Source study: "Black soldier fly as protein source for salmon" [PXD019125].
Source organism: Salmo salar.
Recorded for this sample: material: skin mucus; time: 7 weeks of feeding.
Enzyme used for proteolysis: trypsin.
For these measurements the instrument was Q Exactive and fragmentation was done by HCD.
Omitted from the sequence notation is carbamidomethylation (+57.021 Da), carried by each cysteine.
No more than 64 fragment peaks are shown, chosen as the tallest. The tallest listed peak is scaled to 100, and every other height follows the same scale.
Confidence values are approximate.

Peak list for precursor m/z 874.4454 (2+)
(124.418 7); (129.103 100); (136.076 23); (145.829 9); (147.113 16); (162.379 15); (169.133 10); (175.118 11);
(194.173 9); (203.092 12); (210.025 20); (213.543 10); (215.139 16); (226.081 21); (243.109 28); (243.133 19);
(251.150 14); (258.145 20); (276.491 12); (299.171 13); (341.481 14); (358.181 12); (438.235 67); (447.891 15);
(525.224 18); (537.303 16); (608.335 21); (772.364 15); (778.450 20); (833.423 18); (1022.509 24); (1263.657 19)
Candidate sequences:
1) IENQAAVDEGLAVYQK, high
Mods: none; Molecular formula: C76H122N20O27; Calculated monoisotopic mass: 1746.8788 Da; Mass error: -1.5 ppm; Explained intensity: 60%; Cleavages seen: 8 of 15
Annotated peaks: y1 at 147.113; y3 at 438.235; y4 at 537.303; y5 at 608.335; y7 at 778.450; y9 at 1022.509; y12 at 1263.657; b2 at 243.133; y1-H2O at 129.103; y2-NH3 at 258.145; a2 at 215.139; NQ internal at 243.109; imm(Y) at 136.076